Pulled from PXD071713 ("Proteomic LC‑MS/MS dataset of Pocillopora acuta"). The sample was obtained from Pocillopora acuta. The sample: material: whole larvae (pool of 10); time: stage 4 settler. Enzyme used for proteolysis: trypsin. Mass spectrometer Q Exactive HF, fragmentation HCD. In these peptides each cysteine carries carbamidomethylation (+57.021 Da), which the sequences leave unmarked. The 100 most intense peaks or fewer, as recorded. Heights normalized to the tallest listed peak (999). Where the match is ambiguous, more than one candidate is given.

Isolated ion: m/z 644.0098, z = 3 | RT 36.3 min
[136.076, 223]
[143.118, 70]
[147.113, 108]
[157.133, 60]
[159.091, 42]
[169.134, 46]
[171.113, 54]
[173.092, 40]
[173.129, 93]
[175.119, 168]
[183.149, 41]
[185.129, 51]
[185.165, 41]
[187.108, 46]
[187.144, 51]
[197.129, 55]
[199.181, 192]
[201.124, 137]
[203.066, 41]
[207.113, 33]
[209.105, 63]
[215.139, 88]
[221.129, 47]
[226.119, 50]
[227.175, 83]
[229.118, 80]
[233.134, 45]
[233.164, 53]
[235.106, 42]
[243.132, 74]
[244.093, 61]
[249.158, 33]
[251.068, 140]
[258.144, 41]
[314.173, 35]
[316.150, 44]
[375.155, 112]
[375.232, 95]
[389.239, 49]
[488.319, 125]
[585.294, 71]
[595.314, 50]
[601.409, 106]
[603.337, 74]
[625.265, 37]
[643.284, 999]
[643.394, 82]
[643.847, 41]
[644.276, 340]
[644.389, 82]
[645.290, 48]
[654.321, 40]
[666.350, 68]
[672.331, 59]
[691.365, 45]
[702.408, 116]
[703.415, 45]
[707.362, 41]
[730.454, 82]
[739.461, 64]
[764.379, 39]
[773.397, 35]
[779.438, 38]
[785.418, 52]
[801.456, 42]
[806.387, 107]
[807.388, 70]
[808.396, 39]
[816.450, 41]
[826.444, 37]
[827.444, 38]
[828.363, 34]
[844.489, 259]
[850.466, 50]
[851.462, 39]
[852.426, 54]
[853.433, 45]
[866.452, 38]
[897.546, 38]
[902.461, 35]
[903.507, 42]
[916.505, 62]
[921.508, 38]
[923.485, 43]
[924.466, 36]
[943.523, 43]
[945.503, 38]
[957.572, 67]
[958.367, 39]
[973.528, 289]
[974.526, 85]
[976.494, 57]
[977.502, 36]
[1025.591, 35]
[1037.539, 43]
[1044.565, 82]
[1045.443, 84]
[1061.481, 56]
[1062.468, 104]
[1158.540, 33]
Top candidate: NKNDISLTAGDVVDVIEK (prob. 99%)
PTMs: none; Elemental formula: C82H140N22O31; Mass error: +1.1 ppm; Observed mass: 1929.008 Da; Residues the ladder does not order: N1-I5, D11-V12, I16-E17
Explained peaks:
- y9, 973.528
- y4, 488.319
- y6, 702.408
- y1, 147.113
- y9 13C, 974.526
- y10, 1044.565
- y5, 603.337
- b5, 585.294
- y8, 916.505
- b6, 672.331
- b7, 785.418
- b2-NH3, 226.119
- y3, 389.239
- y6 13C, 703.415
- y2-H2O, 258.144
- b6-H2O, 654.321
Probable second peptide in the scan: NKFDISFVGIDGAEVTSK (3+, m/z 643.00): y7 691.365, y8 806.387, b7 852.426, y10 976.494